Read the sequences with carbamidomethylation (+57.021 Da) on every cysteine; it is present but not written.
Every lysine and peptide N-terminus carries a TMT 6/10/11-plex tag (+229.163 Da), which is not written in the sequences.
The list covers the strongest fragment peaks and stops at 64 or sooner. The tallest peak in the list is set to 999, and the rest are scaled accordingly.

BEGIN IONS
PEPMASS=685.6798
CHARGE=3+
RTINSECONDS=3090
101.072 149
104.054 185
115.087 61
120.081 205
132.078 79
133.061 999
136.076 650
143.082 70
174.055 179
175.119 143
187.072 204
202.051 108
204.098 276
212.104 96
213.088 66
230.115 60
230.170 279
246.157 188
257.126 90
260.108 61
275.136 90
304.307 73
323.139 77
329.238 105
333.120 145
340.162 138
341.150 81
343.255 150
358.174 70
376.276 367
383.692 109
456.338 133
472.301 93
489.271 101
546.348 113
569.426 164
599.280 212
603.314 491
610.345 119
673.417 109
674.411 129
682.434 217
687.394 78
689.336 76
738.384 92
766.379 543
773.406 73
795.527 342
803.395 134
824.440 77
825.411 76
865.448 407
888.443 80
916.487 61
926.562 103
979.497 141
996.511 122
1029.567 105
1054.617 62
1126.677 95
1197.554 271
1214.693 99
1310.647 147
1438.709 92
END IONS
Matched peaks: y1+ at 133.061, y2+ at 204.098, y3+ at 275.136, b1+ at 329.238, b2+ at 489.271, b3+ at 603.314, b4+ at 766.379, b5+ at 865.448, b6+ at 979.497, b7+ at 1197.554, b8+ at 1310.647, b9+ at 1438.709, y2-NH3+ at 187.072, y3-H2O+ at 257.126, a4+ at 738.384, internal AA-CO at 115.087, internal AA at 143.082, internal QT-H2O at 212.104, internal QT at 230.115, internal NW[Dioxidation] at 333.120, internal QQT-H2O at 340.162, internal QQT at 358.174, imm. Q at 101.072, imm. Y at 136.076, cleaved tag at 230.170
Assignment: VCNYVNW[Dioxidation]IQQTIAAN
Confidence in the match: strong, 90%
Formula: C87[13C]4H140N23[15N]O28S
Theoretical neutral mass: 2054.0094 Da
Precursor error: +4.0 ppm
Intensity explained: 54%
Backbone bonds with an ion: 12 of 14
Protein: Trypsin (P00761)
Protein's organism: Sus scrofa
Precursor neutral mass: 2054.018 Da
Order not fixed by the main ion series: Q10-I12

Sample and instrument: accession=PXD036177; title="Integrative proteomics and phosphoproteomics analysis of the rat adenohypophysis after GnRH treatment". The analysed material came from Rattus norvegicus. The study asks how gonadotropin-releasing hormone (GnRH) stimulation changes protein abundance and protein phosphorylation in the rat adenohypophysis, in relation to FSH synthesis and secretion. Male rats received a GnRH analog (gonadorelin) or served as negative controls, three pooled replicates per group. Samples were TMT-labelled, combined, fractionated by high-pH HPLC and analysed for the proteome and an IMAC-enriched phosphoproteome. Conditions of this sample: material: adenohypophysis; multiplexed conditions: negative control and GnRH (gonadorelin) treated. The proteins had been digested by trypsin. Acquired on Q Exactive HF with HCD.